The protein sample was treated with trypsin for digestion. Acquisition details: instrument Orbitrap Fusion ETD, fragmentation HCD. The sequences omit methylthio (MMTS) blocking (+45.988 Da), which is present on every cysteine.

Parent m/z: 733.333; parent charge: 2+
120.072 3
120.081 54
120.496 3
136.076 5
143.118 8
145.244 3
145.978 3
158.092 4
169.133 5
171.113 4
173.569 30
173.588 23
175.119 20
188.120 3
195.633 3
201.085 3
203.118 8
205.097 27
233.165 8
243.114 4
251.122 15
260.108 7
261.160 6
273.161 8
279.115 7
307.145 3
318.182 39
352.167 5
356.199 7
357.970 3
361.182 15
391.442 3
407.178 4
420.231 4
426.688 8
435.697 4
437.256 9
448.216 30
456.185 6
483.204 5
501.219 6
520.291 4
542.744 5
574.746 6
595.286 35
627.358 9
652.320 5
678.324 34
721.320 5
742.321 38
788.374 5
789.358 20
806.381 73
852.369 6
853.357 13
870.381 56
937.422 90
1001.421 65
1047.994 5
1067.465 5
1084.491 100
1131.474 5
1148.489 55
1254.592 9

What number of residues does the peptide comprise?
12 amino acid residues.

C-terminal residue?
It is arginine (R).

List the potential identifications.
FGIFMQM[+15.9949]FSGER
Probability: 99%

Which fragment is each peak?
[(120.081, "F immonium"), (143.118, "internal GI-CO"), (158.092, "y1-NH3"), (171.113, "internal GI"), (175.119, "y1"), (205.097, "b2"), (233.165, "internal IF-CO"), (251.122, "internal FM-CO"), (260.108, "internal MQ"), (261.160, "internal IF"), (279.115, "internal FM"), (318.182, "b3"), (361.182, "y3"), (407.178, "internal FMQ"), (426.688, "y7-H2O 2+"), (435.697, "y7 2+"), (448.216, "y4"), (501.219, "y8 2+"), (574.746, "y9 2+"), (595.286, "y5"), (678.324, "y6-CH4SO"), (742.321, "y6"), (806.381, "y7-CH4SO"), (852.369, "y7-H2O"), (870.381, "y7"), (937.422, "y8-CH4SO"), (1001.421, "y8"), (1084.491, "y9-CH4SO"), (1131.474, "y9-NH3"), (1148.489, "y9"), (1254.592, "y11-CH4SO")]

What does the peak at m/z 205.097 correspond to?
Identity of m/z 205.097: b2 - the first 2 residues (FG), charge 1+.

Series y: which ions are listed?
y1, y3, y4, y5, y6, y7, y8 and y9.